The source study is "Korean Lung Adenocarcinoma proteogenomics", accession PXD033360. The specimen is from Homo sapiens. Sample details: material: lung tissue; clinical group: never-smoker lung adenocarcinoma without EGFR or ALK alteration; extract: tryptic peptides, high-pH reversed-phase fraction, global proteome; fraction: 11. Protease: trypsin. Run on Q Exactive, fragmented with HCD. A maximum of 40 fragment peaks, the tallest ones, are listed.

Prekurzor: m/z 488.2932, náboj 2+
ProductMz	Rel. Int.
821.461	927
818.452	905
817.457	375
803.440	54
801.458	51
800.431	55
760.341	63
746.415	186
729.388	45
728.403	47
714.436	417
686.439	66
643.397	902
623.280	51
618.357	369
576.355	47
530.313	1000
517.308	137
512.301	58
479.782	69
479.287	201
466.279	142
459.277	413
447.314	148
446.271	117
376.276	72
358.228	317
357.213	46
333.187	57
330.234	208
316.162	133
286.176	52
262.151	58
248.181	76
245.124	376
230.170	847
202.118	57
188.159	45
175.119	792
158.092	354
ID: (tmt)-QTALASR, probability 99%
Theoretical neutral mass: 974.5712 Da | Explained intensity: 68% | Neutral mass: 974.572 Da
Ions assigned: 175.119 (y(1)), 262.151 (y(2)), 333.187 (y(3)), 446.271 (y(4)), 517.308 (y(5)), 618.357 (y(6)), 358.228 (b(1)), 459.277 (b(2)), 530.313 (b(3)), 643.397 (b(4)), 714.436 (b(5)), 801.458 (b(6)), 158.092 (y(1)-NH3), 245.124 (y(2)-NH3), 316.162 (y(3)-NH3), 512.301 (b(3)-H2O), 330.234 (a(1)), 686.439 (a(5)), 479.287 (precursor-H2O 2+), 479.782 (precursor-NH3 2+), 286.176 (TAL internal), 357.213 (TALA internal), 230.170 (tag ion)